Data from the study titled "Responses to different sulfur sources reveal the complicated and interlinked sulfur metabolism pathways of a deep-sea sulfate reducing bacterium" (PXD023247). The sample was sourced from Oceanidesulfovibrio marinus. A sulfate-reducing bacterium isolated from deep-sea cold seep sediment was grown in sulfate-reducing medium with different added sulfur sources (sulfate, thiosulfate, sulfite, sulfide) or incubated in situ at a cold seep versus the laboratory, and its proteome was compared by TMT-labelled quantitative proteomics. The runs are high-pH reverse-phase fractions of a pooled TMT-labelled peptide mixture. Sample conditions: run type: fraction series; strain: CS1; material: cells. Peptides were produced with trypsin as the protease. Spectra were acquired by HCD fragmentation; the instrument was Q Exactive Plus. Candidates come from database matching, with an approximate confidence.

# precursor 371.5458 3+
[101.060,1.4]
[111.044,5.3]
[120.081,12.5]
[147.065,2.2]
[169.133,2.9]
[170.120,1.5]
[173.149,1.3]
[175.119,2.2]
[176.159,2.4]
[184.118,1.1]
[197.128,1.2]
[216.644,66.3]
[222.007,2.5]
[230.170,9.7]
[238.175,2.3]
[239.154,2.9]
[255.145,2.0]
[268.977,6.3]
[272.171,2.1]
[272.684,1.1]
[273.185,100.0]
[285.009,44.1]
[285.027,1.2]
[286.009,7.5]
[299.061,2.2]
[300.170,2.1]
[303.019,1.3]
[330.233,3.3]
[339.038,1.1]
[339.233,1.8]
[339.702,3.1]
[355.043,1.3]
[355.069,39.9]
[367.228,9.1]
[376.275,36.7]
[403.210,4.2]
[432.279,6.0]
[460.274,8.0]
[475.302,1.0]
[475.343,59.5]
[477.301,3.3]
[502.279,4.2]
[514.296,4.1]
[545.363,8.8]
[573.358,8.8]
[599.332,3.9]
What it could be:
1) (+229.16)-HFPVMPR | 0.90
Bonds covered: 6 of 6
Neutral mass: 1111.616 Da
Assigned peaks: imm. F at 120.081 | y(1) at 175.119 | b(1)++ at 184.118 | cleaved tag at 230.170 | y(2)-NH3 at 255.145 | y(2) at 272.171 | y(5)++ at 300.170 | a(1) at 339.233 | b(1) at 367.228 | y(3) at 403.210 | y(4) at 502.279 | b(2) at 514.296 | y(5) at 599.332